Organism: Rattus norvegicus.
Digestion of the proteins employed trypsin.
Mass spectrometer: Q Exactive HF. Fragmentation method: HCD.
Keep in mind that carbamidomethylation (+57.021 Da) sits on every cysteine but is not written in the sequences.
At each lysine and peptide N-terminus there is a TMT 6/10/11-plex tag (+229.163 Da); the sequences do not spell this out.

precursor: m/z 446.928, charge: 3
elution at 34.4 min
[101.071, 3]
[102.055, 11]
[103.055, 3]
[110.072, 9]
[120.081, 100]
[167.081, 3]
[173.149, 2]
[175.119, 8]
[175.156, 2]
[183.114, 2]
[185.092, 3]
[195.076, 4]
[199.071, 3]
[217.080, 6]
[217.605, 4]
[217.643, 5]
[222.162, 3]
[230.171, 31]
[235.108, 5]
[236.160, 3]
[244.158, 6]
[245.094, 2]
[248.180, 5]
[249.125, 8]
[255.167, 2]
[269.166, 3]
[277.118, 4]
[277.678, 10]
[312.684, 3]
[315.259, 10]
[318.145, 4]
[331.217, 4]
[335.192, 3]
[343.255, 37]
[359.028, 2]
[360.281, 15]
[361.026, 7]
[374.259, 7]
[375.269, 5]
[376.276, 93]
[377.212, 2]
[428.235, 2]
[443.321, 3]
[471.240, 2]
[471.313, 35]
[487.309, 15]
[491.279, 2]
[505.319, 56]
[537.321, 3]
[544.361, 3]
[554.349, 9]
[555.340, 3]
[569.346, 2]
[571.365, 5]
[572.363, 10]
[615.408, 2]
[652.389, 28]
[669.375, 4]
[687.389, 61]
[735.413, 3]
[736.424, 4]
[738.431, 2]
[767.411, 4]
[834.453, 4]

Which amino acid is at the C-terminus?
Lysine, written K.

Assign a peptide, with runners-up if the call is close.
#1 IQTDFEK (confident, 99%)

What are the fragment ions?
101.071 (Imm-Q), 102.055 (Imm-E), 120.081 (Imm-F), 199.071 (TD-H2O internal), 217.080 (TD internal), 230.171 (cleaved tag), 244.158 (y2-H2O++), 249.125 (FE-CO internal), 277.118 (FE internal), 315.259 (a1), 343.255 (b1), 376.276 (y1), 443.321 (a2), 471.313 (b2), 487.309 (y2-H2O), 505.319 (y2), 544.361 (a3), 554.349 (b3-H2O), 555.340 (b3-NH3), 572.363 (b3), 652.389 (y3), 669.375 (b4-H2O), 687.389 (b4), 767.411 (y4), 834.453 (b5)

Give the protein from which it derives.
Splicing factor 3a, subunit 3 (Sf3a3, Q4KLI7), residues 213 to 219; the same sequence is also encoded elsewhere (other genes: 1).

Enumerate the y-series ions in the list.
y1, y2, y3 and y4.